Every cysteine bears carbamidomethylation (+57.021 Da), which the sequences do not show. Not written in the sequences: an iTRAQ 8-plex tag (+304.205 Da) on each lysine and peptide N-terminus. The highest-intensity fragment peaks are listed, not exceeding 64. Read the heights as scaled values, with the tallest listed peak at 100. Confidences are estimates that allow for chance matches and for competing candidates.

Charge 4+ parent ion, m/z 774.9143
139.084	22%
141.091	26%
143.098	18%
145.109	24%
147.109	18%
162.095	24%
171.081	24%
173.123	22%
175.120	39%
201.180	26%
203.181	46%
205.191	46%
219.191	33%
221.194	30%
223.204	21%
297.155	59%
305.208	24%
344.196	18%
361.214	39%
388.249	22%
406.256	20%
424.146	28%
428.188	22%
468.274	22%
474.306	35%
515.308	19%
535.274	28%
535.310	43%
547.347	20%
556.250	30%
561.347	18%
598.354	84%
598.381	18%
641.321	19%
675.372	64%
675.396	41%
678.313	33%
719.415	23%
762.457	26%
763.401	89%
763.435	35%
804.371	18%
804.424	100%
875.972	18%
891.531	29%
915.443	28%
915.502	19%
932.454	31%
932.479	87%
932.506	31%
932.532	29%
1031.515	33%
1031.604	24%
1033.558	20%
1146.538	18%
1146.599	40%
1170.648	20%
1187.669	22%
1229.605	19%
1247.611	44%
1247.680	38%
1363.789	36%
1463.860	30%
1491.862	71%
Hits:
1) TEIDKPAQMQVTDVQENSISVR [0.99]
Modified residues: only the fixed ones; Monoisotopic mass: 3095.6382 Da; Explained intensity: 48%; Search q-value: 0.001; Protein: Fibronectin (FN1, A0ABI7ZUC0); Protein positions: 1631-1652
What each peak is: 175.120 [y1+]; 297.155 [int PAQ]; 305.208 [whole tag]; 344.196 [y3-NH3+]; 361.214 [y3+]; 406.256 [b1+]; 474.306 [y4+]; 535.310 [b2+]; 556.250 [int PAQMQ]; 561.347 [y5+]; 598.354 [b5++]; 675.372 [y6+]; 763.401 [b4+]; 804.424 [y7+]; 875.972 [b10++]; 915.443 [y8-NH3+]; 932.479 [y8+]; 1033.558 [b13++]; 1229.605 [y11-H2O+]; 1247.611 [y11+]; 1363.789 [b7+]; 1463.860 [a8+]; 1491.862 [b8+]

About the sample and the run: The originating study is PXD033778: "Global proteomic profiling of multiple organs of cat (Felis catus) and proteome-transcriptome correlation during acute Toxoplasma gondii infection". In terms of species, the sample is from Felis catus. The sample: time: 7 days post-infection. Cleavage enzyme: trypsin. Acquisition was done on TripleTOF 5600.